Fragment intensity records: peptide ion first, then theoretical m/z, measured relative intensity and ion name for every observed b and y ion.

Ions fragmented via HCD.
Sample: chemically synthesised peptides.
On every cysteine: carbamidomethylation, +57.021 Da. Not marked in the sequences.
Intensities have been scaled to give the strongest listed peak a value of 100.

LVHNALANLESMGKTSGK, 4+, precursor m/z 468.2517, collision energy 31
147.1128	19 <y1>
204.1343	10 <y2>
213.1598	3 <b2>
232.6344	4 <b4^2+>
268.1530	10 <b5^2+>
291.1663	14 <y3>
350.2187	20 <b3>
392.2140	24 <y4>
398.2051	22 <y8^2+>
462.7264	23 <y9^2+>
464.2616	19 <b4>
519.2684	25 <y10^2+>
520.3090	3 <y5>
535.2987	100 <b5>
576.2899	24 <y11^2+>
577.3304	52 <y6>
611.8085	17 <y12^2+>
648.3828	34 <b6>
708.3709	22 <y7>
719.4199	17 <b7>
795.4029	77 <y8>
833.4628	12 <b8>
924.4455	38 <y9>
1037.5295	5 <y10>

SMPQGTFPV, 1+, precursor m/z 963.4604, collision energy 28
215.1390	29 <y2>
219.0798	2 <b2>
316.1326	2 <b3>
362.2074	18 <y3>
444.1911	4 <b4>
501.2126	3 <b5>
520.2766	2 <y5>
602.2603	13 <b6>
648.3351	1 <y6>
745.3879	100 <y7>
749.3287	28 <b7>
846.3815	1 <b8>

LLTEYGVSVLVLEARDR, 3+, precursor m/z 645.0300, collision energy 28
175.1190	3 <y1>
227.1754	13 <b2>
328.2231	3 <b3>
457.2657	1 <b4>
579.3355	6 <y10^2+>
628.8697	3 <y11^2+>
657.3804	26 <y12^2+>
738.9121	41 <y13^2+>
803.4334	20 <y14^2+>
853.9572	100 <y15^2+>
910.4993	9 <y16^2+>

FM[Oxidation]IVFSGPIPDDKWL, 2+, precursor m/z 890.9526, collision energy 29
295.1111	38 <b2>
318.1812	4 <y2>
408.1952	30 <b3>
446.2762	5 <y3>
507.2636	14 <b4>
561.3031	6 <y4>
654.3320	6 <b5>
676.3301	3 <y5>
741.3640	5 <b6>
773.3828	100 <y6>
798.3855	3 <b7>
895.4382	3 <b8>
983.5197	4 <y8>
1008.5223	7 <b9>
1040.5411	10 <y9>
1127.5731	13 <y10>
1274.6416	21 <y11>
1373.7100	9 <y12>
1486.7941	13 <y13>